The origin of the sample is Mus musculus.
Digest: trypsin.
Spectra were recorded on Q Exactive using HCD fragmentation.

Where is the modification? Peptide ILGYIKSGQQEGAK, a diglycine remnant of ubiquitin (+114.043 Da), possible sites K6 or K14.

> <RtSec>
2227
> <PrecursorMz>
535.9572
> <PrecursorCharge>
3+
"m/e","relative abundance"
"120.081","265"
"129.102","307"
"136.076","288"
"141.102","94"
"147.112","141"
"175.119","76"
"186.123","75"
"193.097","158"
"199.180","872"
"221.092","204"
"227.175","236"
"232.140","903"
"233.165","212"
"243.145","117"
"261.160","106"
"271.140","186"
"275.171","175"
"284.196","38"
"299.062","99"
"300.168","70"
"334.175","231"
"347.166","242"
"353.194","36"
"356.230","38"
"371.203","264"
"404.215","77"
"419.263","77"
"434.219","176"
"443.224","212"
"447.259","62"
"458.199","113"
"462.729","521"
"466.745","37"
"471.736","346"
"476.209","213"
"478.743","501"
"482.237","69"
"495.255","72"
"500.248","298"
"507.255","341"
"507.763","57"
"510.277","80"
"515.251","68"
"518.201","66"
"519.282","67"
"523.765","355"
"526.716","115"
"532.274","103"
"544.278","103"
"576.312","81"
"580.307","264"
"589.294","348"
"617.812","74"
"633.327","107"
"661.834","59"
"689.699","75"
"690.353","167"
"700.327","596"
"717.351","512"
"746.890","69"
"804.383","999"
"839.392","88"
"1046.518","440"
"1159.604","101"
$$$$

The ions y3 at 275.171, y7 at 717.351 and y8 at 804.383 fit K6 and not K14. Result: site K6, ILGYIK(gg)SGQQEGAK.

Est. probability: 0.98
Fragment assignments:
804.38,y8
199.18,a2
700.33,y7-NH3
717.35,y7
1046.52,y9
523.77,y9^2
129.10,y1-H2O
136.08,Y immonium
580.31,y10^2
227.18,b2
334.18,int LGY
221.09,int GY
275.17,y3
690.35,y12^2
193.10,int GY-CO
147.11,y1
532.27,y5
1159.60,y10
576.31,int GYIK(gg)
419.26,a4
404.22,y4
746.89,y13^2
447.26,b4
661.83,y11^2
356.23,int IK(gg)
284.20,b3